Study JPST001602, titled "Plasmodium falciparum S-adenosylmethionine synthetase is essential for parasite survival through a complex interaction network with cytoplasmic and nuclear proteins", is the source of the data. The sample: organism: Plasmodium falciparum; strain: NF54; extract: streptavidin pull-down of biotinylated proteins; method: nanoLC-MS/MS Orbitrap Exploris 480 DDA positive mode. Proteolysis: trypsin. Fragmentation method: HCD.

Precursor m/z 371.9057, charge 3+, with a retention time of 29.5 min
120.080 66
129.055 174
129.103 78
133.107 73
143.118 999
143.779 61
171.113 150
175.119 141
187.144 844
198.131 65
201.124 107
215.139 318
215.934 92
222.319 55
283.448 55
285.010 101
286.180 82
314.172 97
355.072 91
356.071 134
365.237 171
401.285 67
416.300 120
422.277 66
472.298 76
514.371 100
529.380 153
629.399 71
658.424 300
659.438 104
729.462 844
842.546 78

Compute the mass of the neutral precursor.
1112.695 Da, i.e. (m/z − 1.00728) × 3.

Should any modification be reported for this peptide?
Negative.

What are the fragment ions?
y1 at 175.119; y3 at 416.300; y4 at 529.380; y5 at 658.424; y6 at 729.462; y6++ at 365.237; y7 at 842.546; y8++ at 472.298; b2 at 171.113; a2 at 143.118; internal TL-CO at 187.144; internal VT at 201.124; internal TL at 215.139; internal LAE at 314.172

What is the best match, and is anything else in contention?
AVTLAEIIKR (prob. 0.99)

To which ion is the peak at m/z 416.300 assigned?
The m/z 416.300 peak is y3, meaning the last 3 residues (IKR), charge 1+.